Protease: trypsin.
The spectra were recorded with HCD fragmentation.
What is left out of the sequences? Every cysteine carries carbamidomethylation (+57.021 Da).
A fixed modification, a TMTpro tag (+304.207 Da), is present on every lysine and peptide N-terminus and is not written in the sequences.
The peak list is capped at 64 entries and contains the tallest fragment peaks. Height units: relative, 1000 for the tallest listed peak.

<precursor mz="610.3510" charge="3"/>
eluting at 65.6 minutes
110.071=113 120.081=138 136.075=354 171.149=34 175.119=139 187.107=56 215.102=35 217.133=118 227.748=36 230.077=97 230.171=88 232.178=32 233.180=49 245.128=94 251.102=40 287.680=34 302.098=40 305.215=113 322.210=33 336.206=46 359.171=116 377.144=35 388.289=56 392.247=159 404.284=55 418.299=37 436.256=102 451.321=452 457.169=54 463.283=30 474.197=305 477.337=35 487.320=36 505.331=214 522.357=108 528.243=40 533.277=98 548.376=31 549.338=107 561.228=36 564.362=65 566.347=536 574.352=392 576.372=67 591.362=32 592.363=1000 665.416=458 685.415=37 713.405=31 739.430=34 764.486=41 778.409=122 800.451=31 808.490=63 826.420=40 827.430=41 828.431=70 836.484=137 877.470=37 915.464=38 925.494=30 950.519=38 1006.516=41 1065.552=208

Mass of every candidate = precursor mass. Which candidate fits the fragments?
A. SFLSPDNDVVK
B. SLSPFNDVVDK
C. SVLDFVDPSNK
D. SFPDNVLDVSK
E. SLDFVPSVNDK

B, i.e. SLSPFNDVVDK. The b and y ions that match come to 6 for A, 10 for B, 2 for C, 2 for D and 4 for E.

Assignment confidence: firm
Interpreted peaks:
imm(F): 120.081
internal DV-CO: 187.107
internal DV: 215.102
internal PF-CO: 217.133
internal ND: 230.077
internal PF: 245.128
whole tag: 305.215
internal PFN: 359.171
internal FND: 377.144
b1: 392.247
y1: 451.321
internal PFND: 474.197
a2: 477.337
b2-H2O: 487.320
b2: 505.331
y2: 566.347
b3-H2O: 574.352
b3: 592.363
y3: 665.416
y4: 764.486
a5: 808.490
b5: 836.484
b6: 950.519
b7: 1065.552